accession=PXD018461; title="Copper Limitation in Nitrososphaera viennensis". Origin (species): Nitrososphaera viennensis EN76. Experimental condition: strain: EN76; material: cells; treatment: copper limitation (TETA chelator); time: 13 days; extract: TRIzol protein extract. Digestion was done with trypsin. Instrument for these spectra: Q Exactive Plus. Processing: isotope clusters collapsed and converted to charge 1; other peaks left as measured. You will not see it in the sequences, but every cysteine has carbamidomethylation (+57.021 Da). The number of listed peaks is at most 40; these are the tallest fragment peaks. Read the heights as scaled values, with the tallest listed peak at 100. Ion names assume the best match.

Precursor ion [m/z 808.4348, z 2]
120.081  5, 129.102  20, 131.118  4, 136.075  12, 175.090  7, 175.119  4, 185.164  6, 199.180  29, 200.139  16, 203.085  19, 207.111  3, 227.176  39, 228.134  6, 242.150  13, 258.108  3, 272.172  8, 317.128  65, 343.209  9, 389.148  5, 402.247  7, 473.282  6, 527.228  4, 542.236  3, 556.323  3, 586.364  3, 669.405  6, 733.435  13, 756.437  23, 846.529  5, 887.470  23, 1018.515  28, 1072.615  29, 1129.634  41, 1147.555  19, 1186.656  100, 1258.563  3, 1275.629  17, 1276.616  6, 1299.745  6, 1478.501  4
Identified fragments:
175.12: y_1+ +R
402.25: y_4+ +GIG
473.28: y_5+ +A
586.36: y_6+ +L
733.44: y_7+ +F
1072.62: y_10+ +PEL
1129.63: y_11+ +G
1186.66: y_12+ +G
1299.75: y_13+ +L
203.09: b_2+ +MA
317.13: b_3+ +N
527.23: b_6-NH3+
175.09: a_2+
200.14: internal NL-CO
228.13: internal NL
242.15: internal LAG
120.08: imm. F
Sequences that fit: {"MANLGGPELFLAGIGR": "near certain"}
Elemental formula: C72H118N20O20S; Calculated monoisotopic mass: 1614.8552 Da; Mass error: -0.1 ppm; Bonds covered: 10 of 15; Protein: Zinc-ribbon domain-containing protein (NVIE_024670, A0A060HTD4); Order not fixed by the main ion series: M1-A2, P7-L9, G13-G15